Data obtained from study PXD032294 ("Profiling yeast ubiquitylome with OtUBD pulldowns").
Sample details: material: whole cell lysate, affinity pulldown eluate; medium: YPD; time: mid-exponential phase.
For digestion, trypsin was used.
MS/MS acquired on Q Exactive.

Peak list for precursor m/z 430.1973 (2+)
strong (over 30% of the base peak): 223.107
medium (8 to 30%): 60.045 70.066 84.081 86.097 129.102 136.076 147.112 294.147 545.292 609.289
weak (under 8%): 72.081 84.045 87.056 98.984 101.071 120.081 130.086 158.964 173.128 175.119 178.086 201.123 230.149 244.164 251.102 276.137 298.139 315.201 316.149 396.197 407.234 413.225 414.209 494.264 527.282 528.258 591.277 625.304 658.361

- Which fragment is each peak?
  147.112: y1+ +K; 294.147: y2+ +M[+15.9949]; 407.234: y3+ +I; 494.264: y4+ +S; 609.289: y5+ +D; 251.102: b2+ +SY; 129.102: y1-H2O+; 130.086: y1-NH3+; 230.149: y2-CH4SO+; 276.137: y2-H2O+; 545.292: y5-CH4SO+; 591.277: y5-H2O+; 60.045: a1+; 223.107: a2+; 173.128: int(SI-CO); 201.123: int(SI); 298.139: int(DSI-H2O); 316.149: int(DSI); 84.081: Imm-K-NH3; 86.097: Imm-L/I; 136.076: Imm-Y

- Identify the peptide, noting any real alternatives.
    SYDSIM[+15.9949]K [99%]